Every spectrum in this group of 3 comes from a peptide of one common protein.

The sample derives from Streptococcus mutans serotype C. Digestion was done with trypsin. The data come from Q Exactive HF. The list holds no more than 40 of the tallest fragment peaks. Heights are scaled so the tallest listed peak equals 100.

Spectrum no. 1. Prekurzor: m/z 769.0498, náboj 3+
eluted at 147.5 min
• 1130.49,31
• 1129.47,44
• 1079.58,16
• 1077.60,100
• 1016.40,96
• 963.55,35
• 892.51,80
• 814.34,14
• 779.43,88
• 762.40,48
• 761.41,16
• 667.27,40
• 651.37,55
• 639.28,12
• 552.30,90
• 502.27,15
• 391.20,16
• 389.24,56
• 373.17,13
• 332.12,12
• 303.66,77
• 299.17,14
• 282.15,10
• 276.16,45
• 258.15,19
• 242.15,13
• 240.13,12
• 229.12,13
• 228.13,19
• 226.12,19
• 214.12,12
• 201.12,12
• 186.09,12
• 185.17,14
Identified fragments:
276.16	y2
389.24	y3
552.30	y4
651.37	y5
779.43	y6
892.51	y7
963.55	y8
1077.60	y9
373.17	b3
667.27	b5
814.34	b6
1016.40	b8
1129.47	b9
258.15	y2-H2O
761.41	y6-H2O
762.40	y6-NH3
226.12	b2-H2O
639.28	a5
186.09	int(NA)
201.12	int(DL-CO)
214.12	int(VN)
228.13	int(QV)
229.12	int(DL)
242.15	int(IQ)
299.17	int(NAI)
391.20	int(QVY)
Best match: DKEMYFSDLVNAIQVYLEK
Certainty: 0.99

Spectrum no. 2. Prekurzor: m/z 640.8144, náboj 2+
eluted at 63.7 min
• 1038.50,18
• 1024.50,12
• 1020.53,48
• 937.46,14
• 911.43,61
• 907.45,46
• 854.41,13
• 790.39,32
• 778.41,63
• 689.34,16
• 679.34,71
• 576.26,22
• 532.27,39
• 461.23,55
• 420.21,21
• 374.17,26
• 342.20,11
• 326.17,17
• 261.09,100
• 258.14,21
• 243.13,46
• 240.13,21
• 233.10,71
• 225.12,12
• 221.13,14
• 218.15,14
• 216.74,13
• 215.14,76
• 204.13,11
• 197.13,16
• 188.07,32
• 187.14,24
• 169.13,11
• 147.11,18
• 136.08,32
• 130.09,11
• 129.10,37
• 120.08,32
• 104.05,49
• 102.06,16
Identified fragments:
147.11	y1
461.23	y4
532.27	y5
679.34	y6
778.41	y7
907.45	y8
1020.53	y9
261.09	b2
374.17	b3
129.10	y1-H2O
130.09	y1-NH3
258.14	y2-H2O
233.10	a2
215.14	int(EL-CO)
225.12	int(EL-H2O)
243.13	int(EL)
342.20	int(LEV)
102.06	Imm-E
104.05	Imm-M
120.08	Imm-F
Best match: MELEVFAGQEK
Certainty: 0.99

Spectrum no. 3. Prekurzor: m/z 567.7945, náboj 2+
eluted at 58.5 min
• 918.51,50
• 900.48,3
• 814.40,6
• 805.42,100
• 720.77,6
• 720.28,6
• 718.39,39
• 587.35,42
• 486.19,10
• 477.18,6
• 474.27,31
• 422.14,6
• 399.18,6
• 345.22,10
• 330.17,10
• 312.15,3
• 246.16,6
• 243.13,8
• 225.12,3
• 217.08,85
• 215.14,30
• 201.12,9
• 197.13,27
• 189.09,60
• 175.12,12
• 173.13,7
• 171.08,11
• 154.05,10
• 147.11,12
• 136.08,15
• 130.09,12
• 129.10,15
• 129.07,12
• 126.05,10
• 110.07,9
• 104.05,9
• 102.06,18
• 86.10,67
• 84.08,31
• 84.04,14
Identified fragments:
175.12	y1
246.16	y2
345.22	y3
474.27	y4
587.35	y5
718.39	y6
805.42	y7
918.51	y8
217.08	b2
330.17	b3
312.15	b3-H2O
399.18	b4-H2O
189.09	a2
173.13	int(LS-CO)
201.12	int(LS)
215.14	int(EL-CO)
225.12	int(EL-H2O)
243.13	int(EL)
84.04	Imm-E-H2O
86.10	Imm-L/I
102.06	Imm-E
104.05	Imm-M
Best match: SELSMIEVAR
Certainty: 0.99

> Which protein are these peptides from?
Probable DNA-directed RNA polymerase subunit delta (rpoE, Q8DWG2).

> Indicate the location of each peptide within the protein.
MELEVFAGQEK (1-11), SELSMIEVAR (12-21), DKEMYFSDLVNAIQVYLEK (30-48).

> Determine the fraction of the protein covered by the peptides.
40 of its 194 residues (21%).